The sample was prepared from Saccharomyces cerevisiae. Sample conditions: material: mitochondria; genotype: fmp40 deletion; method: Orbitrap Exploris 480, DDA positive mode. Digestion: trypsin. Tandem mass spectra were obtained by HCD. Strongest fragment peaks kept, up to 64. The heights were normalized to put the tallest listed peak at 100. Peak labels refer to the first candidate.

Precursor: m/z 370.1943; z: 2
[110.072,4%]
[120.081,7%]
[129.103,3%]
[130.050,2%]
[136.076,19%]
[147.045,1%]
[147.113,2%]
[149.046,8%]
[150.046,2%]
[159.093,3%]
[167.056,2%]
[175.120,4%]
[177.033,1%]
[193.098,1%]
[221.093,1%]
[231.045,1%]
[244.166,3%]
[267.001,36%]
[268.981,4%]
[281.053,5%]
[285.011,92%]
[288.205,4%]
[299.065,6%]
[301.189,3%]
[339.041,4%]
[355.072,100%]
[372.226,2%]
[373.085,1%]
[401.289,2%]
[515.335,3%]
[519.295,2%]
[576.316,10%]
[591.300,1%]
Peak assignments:
ion	m/z
Y immonium	136.076
y6	576.316
F immonium	120.081
y2	244.166
y3	301.189
y1-H2O	129.103
y4	372.226
y1	147.113
y5	519.295
a2	193.098
b2	221.093
Leading candidate: YGFAGPK (prob. 90%)
Modified residues: none
Elemental formula: C36H50N8O9
Share of listed intensity explained: 16%
From protein: Mitochondrial phosphate carrier protein (MIR1, P23641)
Location: 199-205
Measured neutral mass: 738.374 Da
Termini: one end was not made by the enzyme
Residues whose order the peaks leave open: none